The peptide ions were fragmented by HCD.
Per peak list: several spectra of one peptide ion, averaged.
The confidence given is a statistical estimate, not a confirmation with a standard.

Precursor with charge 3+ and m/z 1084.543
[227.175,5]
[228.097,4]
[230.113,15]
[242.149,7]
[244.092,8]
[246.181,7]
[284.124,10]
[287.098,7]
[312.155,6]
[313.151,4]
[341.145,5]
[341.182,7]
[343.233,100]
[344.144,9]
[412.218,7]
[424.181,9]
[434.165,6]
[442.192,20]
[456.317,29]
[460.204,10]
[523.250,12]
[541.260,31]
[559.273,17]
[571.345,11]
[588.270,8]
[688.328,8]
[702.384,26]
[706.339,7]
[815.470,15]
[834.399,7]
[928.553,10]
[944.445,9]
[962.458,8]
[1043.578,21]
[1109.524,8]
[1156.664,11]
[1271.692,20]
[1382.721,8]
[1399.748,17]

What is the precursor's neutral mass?
First m/z − 1.00728, then × 3: 3250.607 Da.

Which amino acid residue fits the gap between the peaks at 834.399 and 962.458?
The residue mass of glutamine (Q) is 128.059, which matches the gap of 128.059.

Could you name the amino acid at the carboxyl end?
Lysine, i.e. K.

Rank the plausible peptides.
{"SAAETVFQQFGGGDVSGTLQDIDLIMDIPVK": 0.99}

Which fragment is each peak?
| m/z | ion |
|---|---|
| 227.175 | int(LI) |
| 230.113 | b3+ |
| 242.149 | int(LQ) |
| 244.092 | int(QD) |
| 246.181 | y2+ |
| 287.098 | int(GGGD) |
| 341.145 | b4-H2O+ |
| 343.233 | y3+ |
| 344.144 | int(DID) |
| 442.192 | b5-H2O+ |
| 456.317 | y4+ |
| 460.204 | b5+ |
| 541.260 | b6-H2O+ |
| 559.273 | b6+ |
| 571.345 | y5+ |
| 688.328 | b7-H2O+ |
| 702.384 | y6+ |
| 706.339 | b7+ |
| 815.470 | y7+ |
| 834.399 | b8+ |
| 928.553 | y8+ |
| 944.445 | b9-H2O+ |
| 962.458 | b9+ |
| 1043.578 | y9+ |
| 1109.524 | b10+ |
| 1156.664 | y10+ |
| 1271.692 | y11+ |
| 1382.721 | y12-NH3+ |
| 1399.748 | y12+ |

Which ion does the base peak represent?
Ion y3+ is the peak at m/z 343.233: the last 3 residues (PVK), charge 1+.

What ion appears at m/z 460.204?
m/z 460.204 is b5+: the first 5 residues (SAAET), charge 1+.